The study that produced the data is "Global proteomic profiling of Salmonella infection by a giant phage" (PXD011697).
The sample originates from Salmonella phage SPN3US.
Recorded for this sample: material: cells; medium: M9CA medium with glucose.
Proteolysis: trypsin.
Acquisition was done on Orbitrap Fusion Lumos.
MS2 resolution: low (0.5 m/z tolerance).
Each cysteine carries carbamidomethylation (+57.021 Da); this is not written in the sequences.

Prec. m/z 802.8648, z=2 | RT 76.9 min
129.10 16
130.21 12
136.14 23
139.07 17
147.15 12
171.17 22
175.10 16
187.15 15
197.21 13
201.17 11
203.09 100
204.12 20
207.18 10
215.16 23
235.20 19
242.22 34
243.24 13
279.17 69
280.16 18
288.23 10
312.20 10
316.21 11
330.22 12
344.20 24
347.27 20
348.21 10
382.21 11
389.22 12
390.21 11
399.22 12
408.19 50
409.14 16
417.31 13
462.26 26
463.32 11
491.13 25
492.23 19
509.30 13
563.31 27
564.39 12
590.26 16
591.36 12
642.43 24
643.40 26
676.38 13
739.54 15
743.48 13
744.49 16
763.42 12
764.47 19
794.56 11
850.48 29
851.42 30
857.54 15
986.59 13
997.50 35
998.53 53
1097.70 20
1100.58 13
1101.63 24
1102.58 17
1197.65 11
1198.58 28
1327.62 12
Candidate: MM[+15.9949]ETVFSSLTDAEK
Match confidence: 55%
Alternative assignments: M[+15.9949]METVFSSLTDAEK (45%)
Interpreted peaks (top candidate):
147.15	y1
347.27	y3
462.26	y4
563.31	y5
676.38	y6
763.42	y7
382.21	y7++
850.48	y8
997.50	y9
1197.65	y11
279.17	b2
408.19	b3
509.30	b4
129.10	y1-H2O
330.22	y3-NH3
491.13	b4-H2O
590.26	b5-H2O
409.14	b3 iso1
463.32	y4 iso1
564.39	y5 iso1